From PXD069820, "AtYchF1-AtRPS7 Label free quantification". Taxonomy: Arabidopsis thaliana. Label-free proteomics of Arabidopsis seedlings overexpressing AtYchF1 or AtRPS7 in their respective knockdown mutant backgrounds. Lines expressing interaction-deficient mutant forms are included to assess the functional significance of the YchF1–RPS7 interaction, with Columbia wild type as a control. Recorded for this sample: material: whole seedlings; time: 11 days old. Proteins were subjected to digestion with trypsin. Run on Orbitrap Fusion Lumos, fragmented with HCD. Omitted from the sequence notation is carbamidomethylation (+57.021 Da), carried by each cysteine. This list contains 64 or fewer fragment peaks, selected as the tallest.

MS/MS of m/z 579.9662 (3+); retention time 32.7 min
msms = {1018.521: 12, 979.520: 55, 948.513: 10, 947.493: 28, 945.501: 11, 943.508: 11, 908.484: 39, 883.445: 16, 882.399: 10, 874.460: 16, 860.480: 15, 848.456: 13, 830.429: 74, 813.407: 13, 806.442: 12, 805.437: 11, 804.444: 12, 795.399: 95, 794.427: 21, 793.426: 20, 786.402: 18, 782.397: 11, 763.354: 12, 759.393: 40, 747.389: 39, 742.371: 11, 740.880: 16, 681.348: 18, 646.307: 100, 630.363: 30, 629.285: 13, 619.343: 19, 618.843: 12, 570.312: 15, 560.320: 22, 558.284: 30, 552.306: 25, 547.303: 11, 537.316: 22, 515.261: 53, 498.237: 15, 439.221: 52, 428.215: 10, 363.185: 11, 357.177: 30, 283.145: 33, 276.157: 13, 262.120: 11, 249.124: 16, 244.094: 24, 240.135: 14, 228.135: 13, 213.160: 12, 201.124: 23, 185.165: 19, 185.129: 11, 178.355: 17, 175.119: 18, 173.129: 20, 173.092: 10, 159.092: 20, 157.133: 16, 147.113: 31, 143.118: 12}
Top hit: KSNGQMLAINEIYEK
Conf.: very high
Molecular formula: C75H124N20O25S | Calculated monoisotopic mass: 1736.8767 Da | Mass error: +0.0 ppm | Neutral mass: 1736.877 Da | Stretches of unproven order: K1-Q5
Peak identities:
147.11  y1
157.13  internal-LA-CO
185.13  internal-LA
228.14  internal-IN
244.09  internal-NE
249.12  b5-H2O^2
276.16  y2
357.18  internal-INE
428.22  internal-AINE
439.22  y3
498.24  b5-NH3
515.26  b5
552.31  y4
629.29  b6-NH3
646.31  b6
681.35  y5
742.37  b7-NH3
759.39  b7
795.40  y6
813.41  b8-NH3
830.43  b8
908.48  y7
943.51  b9
979.52  y8